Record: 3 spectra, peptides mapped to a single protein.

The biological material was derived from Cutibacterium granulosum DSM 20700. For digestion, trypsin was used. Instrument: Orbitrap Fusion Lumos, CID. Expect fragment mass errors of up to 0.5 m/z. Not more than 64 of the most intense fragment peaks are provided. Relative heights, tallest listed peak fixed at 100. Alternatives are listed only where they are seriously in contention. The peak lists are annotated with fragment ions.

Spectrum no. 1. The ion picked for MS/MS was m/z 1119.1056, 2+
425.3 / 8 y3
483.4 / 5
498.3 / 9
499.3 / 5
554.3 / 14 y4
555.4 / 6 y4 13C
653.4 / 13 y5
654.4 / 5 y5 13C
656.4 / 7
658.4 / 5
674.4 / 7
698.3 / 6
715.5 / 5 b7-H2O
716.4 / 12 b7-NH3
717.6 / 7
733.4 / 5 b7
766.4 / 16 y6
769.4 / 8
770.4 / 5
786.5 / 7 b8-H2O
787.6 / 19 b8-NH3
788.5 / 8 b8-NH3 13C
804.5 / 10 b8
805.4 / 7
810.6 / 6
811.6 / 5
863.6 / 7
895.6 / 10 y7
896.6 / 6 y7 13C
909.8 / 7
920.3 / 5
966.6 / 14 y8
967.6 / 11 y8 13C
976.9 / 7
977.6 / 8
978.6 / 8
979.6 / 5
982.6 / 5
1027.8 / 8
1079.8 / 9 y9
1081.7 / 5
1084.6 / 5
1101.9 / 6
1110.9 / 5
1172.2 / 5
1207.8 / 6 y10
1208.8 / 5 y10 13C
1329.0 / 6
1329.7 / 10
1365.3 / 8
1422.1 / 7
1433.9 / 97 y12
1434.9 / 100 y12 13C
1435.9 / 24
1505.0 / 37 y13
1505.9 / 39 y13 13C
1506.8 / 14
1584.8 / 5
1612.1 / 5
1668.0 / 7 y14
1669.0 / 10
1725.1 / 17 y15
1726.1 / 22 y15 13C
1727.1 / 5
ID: ALTNLGYAPEQIAEIVEHIR (0.99)

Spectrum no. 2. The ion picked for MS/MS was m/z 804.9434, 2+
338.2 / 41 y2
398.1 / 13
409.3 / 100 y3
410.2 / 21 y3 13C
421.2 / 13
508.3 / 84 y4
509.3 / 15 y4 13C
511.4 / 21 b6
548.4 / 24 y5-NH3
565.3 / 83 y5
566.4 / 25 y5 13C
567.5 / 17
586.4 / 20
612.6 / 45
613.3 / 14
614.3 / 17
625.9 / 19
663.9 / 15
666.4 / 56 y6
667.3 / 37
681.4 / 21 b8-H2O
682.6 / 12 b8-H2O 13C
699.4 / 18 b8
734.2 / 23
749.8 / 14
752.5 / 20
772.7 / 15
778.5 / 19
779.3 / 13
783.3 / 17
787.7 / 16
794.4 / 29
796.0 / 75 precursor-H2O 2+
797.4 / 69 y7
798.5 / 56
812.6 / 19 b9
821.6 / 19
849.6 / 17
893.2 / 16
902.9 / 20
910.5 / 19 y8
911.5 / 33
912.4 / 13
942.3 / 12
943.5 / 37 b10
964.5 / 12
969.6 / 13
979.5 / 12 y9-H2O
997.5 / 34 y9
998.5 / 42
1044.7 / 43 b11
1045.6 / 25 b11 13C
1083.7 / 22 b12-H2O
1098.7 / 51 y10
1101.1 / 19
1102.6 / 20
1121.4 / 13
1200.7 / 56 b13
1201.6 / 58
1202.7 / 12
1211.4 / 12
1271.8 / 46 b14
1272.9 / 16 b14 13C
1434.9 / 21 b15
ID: ALAAAITSLMTGVAYR (0.99)

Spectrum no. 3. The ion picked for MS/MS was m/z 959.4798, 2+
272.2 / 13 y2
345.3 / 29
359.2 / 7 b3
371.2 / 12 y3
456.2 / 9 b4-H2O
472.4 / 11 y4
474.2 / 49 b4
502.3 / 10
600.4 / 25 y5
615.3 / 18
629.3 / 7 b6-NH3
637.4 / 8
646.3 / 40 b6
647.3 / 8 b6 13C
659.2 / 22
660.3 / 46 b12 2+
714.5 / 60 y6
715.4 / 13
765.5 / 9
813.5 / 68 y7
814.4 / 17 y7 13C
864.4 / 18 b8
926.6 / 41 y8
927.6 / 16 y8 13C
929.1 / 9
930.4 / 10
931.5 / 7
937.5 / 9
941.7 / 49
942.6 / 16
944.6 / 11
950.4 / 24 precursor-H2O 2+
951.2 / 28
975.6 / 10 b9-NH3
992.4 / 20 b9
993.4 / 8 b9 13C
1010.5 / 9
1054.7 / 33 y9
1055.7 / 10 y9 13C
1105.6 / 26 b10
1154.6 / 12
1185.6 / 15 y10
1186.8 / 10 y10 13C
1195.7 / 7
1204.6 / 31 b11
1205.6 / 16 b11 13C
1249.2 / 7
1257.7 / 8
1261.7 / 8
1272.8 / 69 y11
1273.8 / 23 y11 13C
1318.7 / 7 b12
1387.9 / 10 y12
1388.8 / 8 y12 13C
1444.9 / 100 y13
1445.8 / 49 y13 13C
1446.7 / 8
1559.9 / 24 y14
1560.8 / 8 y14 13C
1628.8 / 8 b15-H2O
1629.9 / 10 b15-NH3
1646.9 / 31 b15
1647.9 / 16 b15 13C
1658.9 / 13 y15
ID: KMVDGDSMQIVNQTVPR (0.99)

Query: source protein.
Vitamin B12-dependent ribonucleotide reductase (H641_01046, U1FF72).

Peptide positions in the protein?
ALAAAITSLMTGVAYR (453-468), KMVDGDSMQIVNQTVPR (570-586), ALTNLGYAPEQIAEIVEHIR (587-606).

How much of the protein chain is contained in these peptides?
53 of the 950 residues, or 6%.